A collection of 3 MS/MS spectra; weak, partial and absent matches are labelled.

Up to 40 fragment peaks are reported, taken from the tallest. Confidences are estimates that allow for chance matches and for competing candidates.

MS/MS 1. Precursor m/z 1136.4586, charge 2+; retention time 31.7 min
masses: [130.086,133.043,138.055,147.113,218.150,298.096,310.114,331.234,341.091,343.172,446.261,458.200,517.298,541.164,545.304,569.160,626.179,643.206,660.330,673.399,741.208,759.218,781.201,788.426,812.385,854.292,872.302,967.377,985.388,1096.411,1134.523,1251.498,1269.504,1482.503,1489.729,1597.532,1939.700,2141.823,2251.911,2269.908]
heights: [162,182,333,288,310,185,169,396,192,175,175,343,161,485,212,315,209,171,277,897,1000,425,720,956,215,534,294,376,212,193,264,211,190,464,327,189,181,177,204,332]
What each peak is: y1 (147.11), y2 (218.15), y3 (331.23), y4 (446.26), y5 (517.30), y6 (673.40), y7 (788.43), b6 (759.22), b7 (872.30), b8 (985.39), y1-17 (130.09), y11-18 (1269.50), b4-18 (569.16), b5-18 (626.18), b6-18 (741.21), b7-18 (854.29), b8-18 (967.38), b9-18 (1096.41), int. C[Carbamidomethyl]H (298.10), int. HGD (310.11), int. DRA (343.17), int. DRAD (458.20), immonium C(cam) (133.04)
Ranked matches: {"EC[Carbamidomethyl]C[Carbamidomethyl]HGDLLEC[Carbamidomethyl]ADDRADLAK plus an aluminium ion in place of three protons (+23.958 Da), site not determined": 0.90}

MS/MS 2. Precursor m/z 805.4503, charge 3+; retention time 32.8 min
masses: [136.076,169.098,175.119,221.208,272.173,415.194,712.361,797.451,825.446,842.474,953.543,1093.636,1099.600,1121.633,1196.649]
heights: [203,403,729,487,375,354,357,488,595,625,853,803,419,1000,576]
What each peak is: y1 (175.12), y2 (272.17), y10 (1099.60), y11 (1196.65), b3 (415.19), b6 (712.36), b7 (825.45), b8 (953.54), b10 (1121.63), a7 (797.45), a10 (1093.64), int. PA (169.10), immonium Y (136.08)
Ranked matches: {"REEPLSLKPAPPPISGPGYRPR": 0.90}

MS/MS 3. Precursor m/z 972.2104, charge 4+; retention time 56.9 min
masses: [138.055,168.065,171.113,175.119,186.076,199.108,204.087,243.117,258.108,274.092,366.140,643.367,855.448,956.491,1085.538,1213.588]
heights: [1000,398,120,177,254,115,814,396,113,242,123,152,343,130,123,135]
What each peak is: y1 (175.12), y5 (643.37), y7 (855.45), y8 (956.49), y9 (1085.54), y10 (1213.59), b2 (199.11), a2 (171.11)
Ranked matches: {"TPSQEQLLAAAMAAARGEDEDEASEVQETPDHAIFR picked at isotope +2": 0.60}

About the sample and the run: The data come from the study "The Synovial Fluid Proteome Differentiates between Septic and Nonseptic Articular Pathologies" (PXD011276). The origin of the sample is Equus caballus. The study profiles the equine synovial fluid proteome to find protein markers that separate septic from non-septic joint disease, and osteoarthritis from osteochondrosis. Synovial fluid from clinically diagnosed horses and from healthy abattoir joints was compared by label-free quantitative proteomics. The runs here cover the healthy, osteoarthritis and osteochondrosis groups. Proteolytic enzyme: trypsin. The experiment used Q Exactive as its mass spectrometer.